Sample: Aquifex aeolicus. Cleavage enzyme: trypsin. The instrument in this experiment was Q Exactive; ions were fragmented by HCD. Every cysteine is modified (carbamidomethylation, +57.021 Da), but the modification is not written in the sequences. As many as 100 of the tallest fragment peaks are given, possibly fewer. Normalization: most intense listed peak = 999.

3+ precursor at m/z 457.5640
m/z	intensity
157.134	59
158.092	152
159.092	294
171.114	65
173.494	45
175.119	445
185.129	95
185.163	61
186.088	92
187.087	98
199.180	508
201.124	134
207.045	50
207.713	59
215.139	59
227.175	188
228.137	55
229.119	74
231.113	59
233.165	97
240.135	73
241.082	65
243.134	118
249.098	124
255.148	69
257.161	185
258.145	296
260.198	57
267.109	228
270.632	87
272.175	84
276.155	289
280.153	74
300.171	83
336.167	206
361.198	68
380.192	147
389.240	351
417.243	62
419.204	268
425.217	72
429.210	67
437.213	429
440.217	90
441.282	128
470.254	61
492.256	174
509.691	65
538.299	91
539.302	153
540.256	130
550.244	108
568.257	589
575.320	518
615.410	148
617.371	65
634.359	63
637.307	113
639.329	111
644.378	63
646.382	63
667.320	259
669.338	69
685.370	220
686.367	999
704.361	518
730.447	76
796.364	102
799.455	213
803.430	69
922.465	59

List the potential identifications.
EHLGMVEWLEK (confidence 99%)

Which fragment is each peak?
* 159.092 = W immonium
* 249.098 = b2-H2O
* 258.145 = y2-H2O
* 267.109 = b2
* 276.155 = y2
* 380.192 = b3
* 389.240 = y3
* 419.204 = b4-H2O
* 429.210 = EWL internal
* 437.213 = b4
* 540.256 = a5
* 550.244 = b5-H2O
* 568.257 = b5
* 575.320 = y4
* 639.329 = a6
* 667.320 = b6
* 704.361 = y5
* 796.364 = b7
* 803.430 = y6

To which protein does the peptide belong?
Dihydroorotate dehydrogenase B (NAD(+)), electron transfer subunit homolog (aq_1305, O67329), residues 143 to 153.

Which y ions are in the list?
y2, y3, y4, y5 and y6.

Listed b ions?
b2, b3, b4, b5, b6 and b7.

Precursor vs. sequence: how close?
Referenced to the computed m/z of 457.5640, the error is +0.1 ppm.